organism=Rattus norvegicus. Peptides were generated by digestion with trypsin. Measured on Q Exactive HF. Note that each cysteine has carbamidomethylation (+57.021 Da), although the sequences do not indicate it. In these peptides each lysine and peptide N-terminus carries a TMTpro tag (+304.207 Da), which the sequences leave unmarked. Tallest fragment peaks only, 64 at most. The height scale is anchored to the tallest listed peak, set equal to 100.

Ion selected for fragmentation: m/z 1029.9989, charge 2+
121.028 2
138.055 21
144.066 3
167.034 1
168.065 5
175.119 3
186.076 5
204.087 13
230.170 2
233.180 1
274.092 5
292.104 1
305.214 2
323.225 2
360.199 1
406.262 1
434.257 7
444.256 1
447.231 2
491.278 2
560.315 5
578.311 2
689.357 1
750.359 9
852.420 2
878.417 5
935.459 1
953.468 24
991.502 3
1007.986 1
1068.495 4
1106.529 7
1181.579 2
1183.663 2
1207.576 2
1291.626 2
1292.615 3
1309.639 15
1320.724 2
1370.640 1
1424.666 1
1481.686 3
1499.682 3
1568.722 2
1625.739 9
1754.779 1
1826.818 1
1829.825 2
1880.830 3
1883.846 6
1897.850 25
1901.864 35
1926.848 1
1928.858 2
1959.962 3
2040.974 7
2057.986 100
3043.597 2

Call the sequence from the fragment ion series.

Since the precursor at m/z 1029.9989 has charge 2+, its neutral mass is 2057.983 Da.

Take water plus a proton (19.018) as the start and read the y series from the C-terminus:
y1 175.119: +156.101 = R
y 360.199: +185.080 = a gap consistent with A + N, or G + Q
y 447.231: +87.032 = S
y 560.315: +113.084 = L/I
y 689.357: +129.042 = E
y 852.420: +163.063 = Y
y 953.468: +101.048 = T
y 1068.495: +115.027 = D
y 1181.579: +113.084 = L/I
y 1309.639: +128.060 = Q
y 1424.666: +115.027 = D
y 1481.686: +57.020 = G
y 1568.722: +87.036 = S
y 1625.739: +57.017 = G
Difference between MH+ and the last y ion: 433.25 = E with the terminal +304.21

b ladder as read from the N-terminus, with a proton (1.007) as the base:
b1 434.257: +433.250 = E with the terminal +304.21
b2 491.278: +57.021 = G
b3 578.311: +87.033 = S
b5 750.359: +172.048 = a gap consistent with D + G
b6 878.417: +128.058 = Q
b7 991.502: +113.085 = L/I
b8 1106.529: +115.027 = D
b9 1207.576: +101.047 = T
b10 1370.640: +163.064 = Y
b11 1499.682: +129.042 = E

Together the steps give EGSGDQLDTYELS<gap 185.080>R, with each open stretch written as its mass. Mass does not tell L from I, so L stands for either.

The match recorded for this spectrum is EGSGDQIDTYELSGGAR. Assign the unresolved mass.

GGA weighs 185.080, for the gap of 185.080.
The peptide's calculated mass is 2057.983 Da.

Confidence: 0.99
Labelled peaks: y1 = 175.119, tag ion = 305.214, y4 = 360.199, a1 = 406.262, b1 = 434.257, y5 = 447.231, b2 = 491.278, y6 = 560.315, b3 = 578.311, y7 = 689.357, b5 = 750.359, y8 = 852.420, b6 = 878.417, y9-H2O = 935.459, y9 = 953.468, b7 = 991.502, y10 = 1068.495, b8 = 1106.529, y11 = 1181.579, b9 = 1207.576, y12-H2O = 1291.626, y12-NH3 = 1292.615, y12 = 1309.639, b10 = 1370.640, y13 = 1424.666, y14 = 1481.686, b11 = 1499.682, y15 = 1568.722, y16 = 1625.739